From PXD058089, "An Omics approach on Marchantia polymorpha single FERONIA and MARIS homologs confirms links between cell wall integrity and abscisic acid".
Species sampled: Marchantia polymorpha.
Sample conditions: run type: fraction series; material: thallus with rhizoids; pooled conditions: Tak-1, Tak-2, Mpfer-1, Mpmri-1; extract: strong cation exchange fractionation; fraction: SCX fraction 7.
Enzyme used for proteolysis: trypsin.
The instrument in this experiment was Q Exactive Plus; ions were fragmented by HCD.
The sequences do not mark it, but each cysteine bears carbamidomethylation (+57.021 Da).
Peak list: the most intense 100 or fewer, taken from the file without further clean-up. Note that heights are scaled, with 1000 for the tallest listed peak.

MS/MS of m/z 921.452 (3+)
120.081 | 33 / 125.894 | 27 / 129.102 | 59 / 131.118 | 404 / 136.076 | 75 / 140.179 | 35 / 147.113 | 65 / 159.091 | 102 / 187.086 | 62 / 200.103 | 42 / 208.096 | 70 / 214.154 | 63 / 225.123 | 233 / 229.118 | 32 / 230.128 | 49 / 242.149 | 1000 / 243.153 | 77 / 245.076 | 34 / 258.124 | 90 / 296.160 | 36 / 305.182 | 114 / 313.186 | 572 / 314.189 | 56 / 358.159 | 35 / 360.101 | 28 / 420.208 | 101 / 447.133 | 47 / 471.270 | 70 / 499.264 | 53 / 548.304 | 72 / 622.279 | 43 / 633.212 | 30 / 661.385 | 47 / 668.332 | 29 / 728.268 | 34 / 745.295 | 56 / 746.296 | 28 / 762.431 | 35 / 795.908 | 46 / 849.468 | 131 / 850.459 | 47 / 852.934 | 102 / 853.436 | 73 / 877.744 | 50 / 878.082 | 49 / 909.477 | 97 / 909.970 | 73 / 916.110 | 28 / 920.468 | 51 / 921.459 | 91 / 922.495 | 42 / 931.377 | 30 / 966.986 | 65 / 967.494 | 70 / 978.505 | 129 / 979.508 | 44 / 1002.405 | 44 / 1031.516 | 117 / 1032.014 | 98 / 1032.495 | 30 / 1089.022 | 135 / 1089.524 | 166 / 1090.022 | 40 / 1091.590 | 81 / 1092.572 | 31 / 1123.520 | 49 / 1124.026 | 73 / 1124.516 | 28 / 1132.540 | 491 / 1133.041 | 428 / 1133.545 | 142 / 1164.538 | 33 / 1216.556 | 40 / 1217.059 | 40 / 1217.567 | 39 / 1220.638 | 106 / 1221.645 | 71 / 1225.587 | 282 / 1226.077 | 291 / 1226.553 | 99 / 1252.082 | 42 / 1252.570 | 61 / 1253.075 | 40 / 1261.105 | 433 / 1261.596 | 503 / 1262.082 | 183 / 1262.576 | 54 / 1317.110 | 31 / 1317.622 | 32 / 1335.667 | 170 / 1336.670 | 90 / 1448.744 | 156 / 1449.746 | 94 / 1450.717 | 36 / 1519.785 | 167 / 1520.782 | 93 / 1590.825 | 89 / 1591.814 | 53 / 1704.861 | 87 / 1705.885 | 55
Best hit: LQAWSDEDLNAALDELESTLKDSAK
Chance of being right: 99%
Cleavages seen: 22 of 24
Precursor neutral mass: 2761.334 Da
Order taken from the database: L1-Q2, S23-A24
Annotated peaks:
y1	147.113
y3	305.182
y4	420.208
y5	548.304
y6	661.385
y7	762.431
y8	849.468
y9	978.505
y10	1091.590
y11	1220.638
y12	1335.667
y12^2+	668.332
y13	1448.744
y14	1519.785
y15	1590.825
y15^2+	795.908
y16	1704.861
y16^2+	852.934
y17^2+	909.477
y18^2+	966.986
y19^2+	1031.516
y20^2+	1089.022
y21^2+	1132.540
y22^2+	1225.587
y23^2+	1261.105
b2	242.149
b3	313.186
b4	499.264
y1-18	129.102
y21-18^2+	1123.520
y23-18^2+	1252.082
b2-17	225.123
b3-17	296.160
a2	214.154
a4	471.270
QA internal	200.103
DL internal	229.118
AW-28 internal	230.128
DE internal	245.076
AW internal	258.124
EDL internal	358.159
DED internal	360.101
SDED internal	447.133
imm. W	159.091
b2 iso1	243.153
b3 iso1	314.189
y16^2+ iso1	853.436
y18^2+ iso1	967.494
y9 iso1	979.508
y19^2+ iso1	1032.014
y20^2+ iso1	1089.524
y20^2+ iso2	1090.022
y21-18^2+ iso1	1124.026
y21^2+ iso1	1133.041
y21^2+ iso2	1133.545
y11 iso1	1221.645
y23^2+ iso1	1261.596
y12 iso1	1336.670
y13 iso1	1449.746
y14 iso1	1520.782